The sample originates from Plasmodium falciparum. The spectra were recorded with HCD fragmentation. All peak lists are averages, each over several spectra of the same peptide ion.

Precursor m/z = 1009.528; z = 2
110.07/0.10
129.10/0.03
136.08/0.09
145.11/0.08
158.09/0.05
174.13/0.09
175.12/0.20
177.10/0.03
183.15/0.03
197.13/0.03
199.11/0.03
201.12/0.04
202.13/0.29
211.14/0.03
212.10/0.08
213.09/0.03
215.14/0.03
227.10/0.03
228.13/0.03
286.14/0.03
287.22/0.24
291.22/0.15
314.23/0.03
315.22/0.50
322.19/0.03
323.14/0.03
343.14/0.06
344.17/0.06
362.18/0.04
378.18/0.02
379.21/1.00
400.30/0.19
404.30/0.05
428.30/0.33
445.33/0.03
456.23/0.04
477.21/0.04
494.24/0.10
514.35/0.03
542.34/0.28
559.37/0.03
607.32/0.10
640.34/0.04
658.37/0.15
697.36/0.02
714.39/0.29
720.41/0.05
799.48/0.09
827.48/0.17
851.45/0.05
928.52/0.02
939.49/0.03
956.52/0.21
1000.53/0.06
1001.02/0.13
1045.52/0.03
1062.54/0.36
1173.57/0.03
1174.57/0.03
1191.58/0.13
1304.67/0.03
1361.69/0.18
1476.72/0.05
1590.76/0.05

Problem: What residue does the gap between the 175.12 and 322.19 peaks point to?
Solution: With a residue mass of 147.07, phenylalanine (F) matches the gap of 147.07.

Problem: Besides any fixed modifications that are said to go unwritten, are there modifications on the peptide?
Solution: Yes. On the peptide: an iTRAQ 4-plex tag on the N-terminus.

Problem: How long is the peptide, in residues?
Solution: 17 residues in total.

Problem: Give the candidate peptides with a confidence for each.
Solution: (itraq4)-GLLNDGIEPNMIIDGFR [99%]

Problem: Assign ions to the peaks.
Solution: {"145.11": "whole tag", "158.09": "y1-NH3+", "174.13": "a1+", "175.12": "y1+", "199.11": "EP-CO internal", "202.13": "b1+", "212.10": "PN internal", "227.10": "EP internal", "228.13": "LN internal", "286.14": "DGI internal", "287.22": "a2+", "315.22": "b2+", "322.19": "y2+", "343.14": "PNM internal", "362.18": "y3-NH3+", "379.21": "y3+", "400.30": "a3+", "428.30": "b3+", "456.23": "PNMI internal", "477.21": "y4-NH3+", "494.24": "y4+", "514.35": "a4+", "542.34": "b4+", "607.32": "y5+", "640.34": "b5-NH3+", "697.36": "b6-NH3+", "714.39": "b6+", "720.41": "y6+", "799.48": "a7+", "827.48": "b7+", "851.45": "y7+", "928.52": "a8+", "939.49": "b8-NH3+", "956.52": "b8+", "1000.53": "precursor-H2O++", "1001.02": "precursor-NH3++", "1045.52": "y9-NH3+", "1062.54": "y9+", "1173.57": "y10-H2O+", "1174.57": "y10-H2O+ iso1", "1191.58": "y10+", "1304.67": "y11+", "1361.69": "y12+", "1476.72": "y13+", "1590.76": "y14+"}

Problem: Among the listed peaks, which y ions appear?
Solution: y1, y2, y3, y4, y5, y6, y7, y9, y10, y11, y12, y13 and y14.

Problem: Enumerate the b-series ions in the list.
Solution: b1, b2, b3, b4, b6, b7 and b8.